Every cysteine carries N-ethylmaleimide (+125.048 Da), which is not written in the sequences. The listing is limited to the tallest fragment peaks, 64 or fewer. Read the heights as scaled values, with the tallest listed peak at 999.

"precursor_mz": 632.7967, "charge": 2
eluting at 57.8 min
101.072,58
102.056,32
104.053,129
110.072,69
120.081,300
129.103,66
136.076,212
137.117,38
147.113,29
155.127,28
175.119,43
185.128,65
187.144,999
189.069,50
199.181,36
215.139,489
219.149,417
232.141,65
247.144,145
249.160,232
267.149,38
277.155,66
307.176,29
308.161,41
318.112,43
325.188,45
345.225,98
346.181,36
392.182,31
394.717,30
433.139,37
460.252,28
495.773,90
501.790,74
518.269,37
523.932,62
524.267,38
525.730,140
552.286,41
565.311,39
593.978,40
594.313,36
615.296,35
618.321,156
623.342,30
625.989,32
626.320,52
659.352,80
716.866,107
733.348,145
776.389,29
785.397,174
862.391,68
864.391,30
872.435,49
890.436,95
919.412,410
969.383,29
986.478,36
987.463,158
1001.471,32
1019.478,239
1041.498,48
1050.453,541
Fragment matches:
* 175.119 = y1
* 232.141 = y2
* 345.225 = y3
* 460.252 = y4
* 618.321 = y6
* 733.348 = y7
* 862.391 = y8
* 919.412 = y9
* 1050.453 = y10
* 525.730 = y10²⁺
* 215.139 = b2
* 346.181 = b3
* 187.144 = a2
* 189.069 = MG internal
* 318.112 = MGE internal
* 433.139 = MGED internal
* 102.056 = immonium E
* 104.053 = immonium M
Putative peptide: TIMGEDGTDIGR (99%)
Precursor mass error: +1.8 ppm | Cleavages seen: 9 of 11 | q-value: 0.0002 | Protein match: serine C-palmitoyltransferase (lace, Q9U912) | Measured neutral mass: 1263.579 Da

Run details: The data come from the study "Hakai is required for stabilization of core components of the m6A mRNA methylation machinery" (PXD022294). Origin (species): Drosophila melanogaster. Recorded for this sample: strain: S2R+; material: cells; silac mix: Hakai knockdown (heavy) vs lacZ control knockdown (light), forward. For digestion, trypsin was used. Fragmentation was carried out by HCD, with Q Exactive Plus as the instrument.